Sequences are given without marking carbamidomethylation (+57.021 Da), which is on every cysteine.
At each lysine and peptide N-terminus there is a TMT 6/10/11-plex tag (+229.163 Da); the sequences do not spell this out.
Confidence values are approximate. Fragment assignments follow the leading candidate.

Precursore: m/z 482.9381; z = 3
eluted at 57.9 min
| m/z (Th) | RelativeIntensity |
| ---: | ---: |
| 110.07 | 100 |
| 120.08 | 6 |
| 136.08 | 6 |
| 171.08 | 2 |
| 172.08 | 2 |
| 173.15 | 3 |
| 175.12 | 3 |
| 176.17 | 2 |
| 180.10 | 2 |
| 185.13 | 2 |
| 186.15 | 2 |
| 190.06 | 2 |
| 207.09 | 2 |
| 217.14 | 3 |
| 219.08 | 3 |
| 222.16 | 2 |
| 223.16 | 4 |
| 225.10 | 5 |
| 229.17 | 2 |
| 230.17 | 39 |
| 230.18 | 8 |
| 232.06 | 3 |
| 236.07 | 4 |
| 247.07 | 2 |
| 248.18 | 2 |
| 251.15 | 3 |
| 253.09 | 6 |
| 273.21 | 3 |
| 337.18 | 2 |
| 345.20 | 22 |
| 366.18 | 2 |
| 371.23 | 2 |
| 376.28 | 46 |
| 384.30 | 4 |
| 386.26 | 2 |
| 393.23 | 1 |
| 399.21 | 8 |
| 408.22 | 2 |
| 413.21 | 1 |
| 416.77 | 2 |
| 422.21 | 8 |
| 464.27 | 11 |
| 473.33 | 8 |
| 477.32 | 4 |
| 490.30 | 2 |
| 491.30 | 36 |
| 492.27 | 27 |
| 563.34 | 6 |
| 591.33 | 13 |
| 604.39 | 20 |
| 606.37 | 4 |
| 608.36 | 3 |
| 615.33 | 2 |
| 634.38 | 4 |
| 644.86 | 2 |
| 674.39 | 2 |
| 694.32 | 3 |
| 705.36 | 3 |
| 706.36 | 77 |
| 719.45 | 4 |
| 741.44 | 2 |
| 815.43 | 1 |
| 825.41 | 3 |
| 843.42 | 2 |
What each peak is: 376.28 = y1 +K; 491.30 = y2 +D; 604.39 = y3 +L; 741.44 = y4 +H; 371.23 = y4^2; 345.20 = b1 +D; 492.27 = b2 +F; 591.33 = b3 +V; 706.36 = b4 +D; 843.42 = b5 +H; 422.21 = b5^2; 825.41 = b5-H2O; 413.21 = b5-H2O^2; 464.27 = a2; 563.34 = a3; 815.43 = a5; 223.16 = int(HL-CO); 225.10 = int(DH-CO); 251.15 = int(HL); 253.09 = int(DH); 366.18 = int(DHL); 110.07 = Imm-H; 120.08 = Imm-F; 230.17 = cleaved tag
Putative peptide: DFVDHLDK (99%)
Molecular formula: C60[13C]8H105N13[15N]2O19
Calculated mass: 1445.7920 Da
Error: +0.3 ppm
Matched intensity: 79%
Bond coverage: 7 of 7
Order not shown by the fragments: none

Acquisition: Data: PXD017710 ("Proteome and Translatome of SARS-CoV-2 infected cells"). Derived from Homo sapiens. Sample details: run type: fraction series; material: cells; fraction: 3. Proteins were subjected to digestion with trypsin. Fragmentation by HCD; spectra measured on Q Exactive HF.